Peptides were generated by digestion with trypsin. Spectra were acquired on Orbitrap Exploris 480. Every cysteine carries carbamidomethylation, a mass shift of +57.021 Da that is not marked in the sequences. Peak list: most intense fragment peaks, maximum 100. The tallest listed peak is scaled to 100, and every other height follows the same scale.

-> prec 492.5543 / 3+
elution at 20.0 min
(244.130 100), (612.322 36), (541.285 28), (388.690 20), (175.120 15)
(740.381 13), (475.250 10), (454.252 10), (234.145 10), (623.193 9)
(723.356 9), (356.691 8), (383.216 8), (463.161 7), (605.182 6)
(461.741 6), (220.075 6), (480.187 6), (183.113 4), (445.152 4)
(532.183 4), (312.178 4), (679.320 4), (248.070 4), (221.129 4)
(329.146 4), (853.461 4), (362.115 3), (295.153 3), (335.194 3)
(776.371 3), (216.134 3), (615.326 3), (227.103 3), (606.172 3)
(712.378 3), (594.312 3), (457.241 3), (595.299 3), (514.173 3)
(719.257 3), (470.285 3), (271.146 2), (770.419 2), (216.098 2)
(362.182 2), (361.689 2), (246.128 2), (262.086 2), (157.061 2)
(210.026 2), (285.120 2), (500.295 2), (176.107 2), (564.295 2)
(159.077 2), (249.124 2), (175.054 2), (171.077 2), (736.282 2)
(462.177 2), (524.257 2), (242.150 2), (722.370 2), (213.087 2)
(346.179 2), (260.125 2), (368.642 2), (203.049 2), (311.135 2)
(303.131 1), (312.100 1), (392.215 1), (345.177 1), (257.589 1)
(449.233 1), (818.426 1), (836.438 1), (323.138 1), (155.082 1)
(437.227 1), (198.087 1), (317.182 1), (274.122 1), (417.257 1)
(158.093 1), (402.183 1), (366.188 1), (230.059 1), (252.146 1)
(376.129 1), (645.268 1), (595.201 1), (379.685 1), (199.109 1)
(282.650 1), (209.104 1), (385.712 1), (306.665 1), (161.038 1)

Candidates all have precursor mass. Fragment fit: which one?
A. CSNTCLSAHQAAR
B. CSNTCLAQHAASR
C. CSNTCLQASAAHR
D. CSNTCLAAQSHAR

Answer: C (CSNTCLQASAAHR). Looking at matched b and y ions, we get 8 for A, 10 for B, 15 for C and 9 for D.

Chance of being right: 0.99
Peak annotations: 175.120 is y1, 312.178 is y2, 383.216 is y3, 454.252 is y4, 541.285 is y5, 271.146 is y5^2, 612.322 is y6, 306.665 is y6^2, 740.381 is y7, 853.461 is y8, 248.070 is b2, 362.115 is b3, 463.161 is b4, 623.193 is b5, 736.282 is b6, 158.093 is y1-NH3, 295.153 is y2-NH3, 366.188 is y3-NH3, 437.227 is y4-NH3, 524.257 is y5-NH3, 594.312 is y6-H2O, 595.299 is y6-NH3, 722.370 is y7-H2O, 723.356 is y7-NH3, 361.689 is y7-H2O^2, 362.182 is y7-NH3^2, 836.438 is y8-NH3, 230.059 is b2-H2O, 445.152 is b4-H2O, 605.182 is b5-H2O, 606.172 is b5-NH3, 719.257 is b6-NH3, 220.075 is a2, 595.201 is a5, 159.077 is AS internal, 198.087 is NT-H2O internal, 209.104 is AH internal, 216.098 is NT internal, 242.150 is LQ internal, 246.128 is CL-CO internal, 262.086 is TC internal, 274.122 is CL internal, 285.120 is SNT-H2O internal, 303.131 is SNT internal, 376.129 is NTC internal, 402.183 is CLQ internal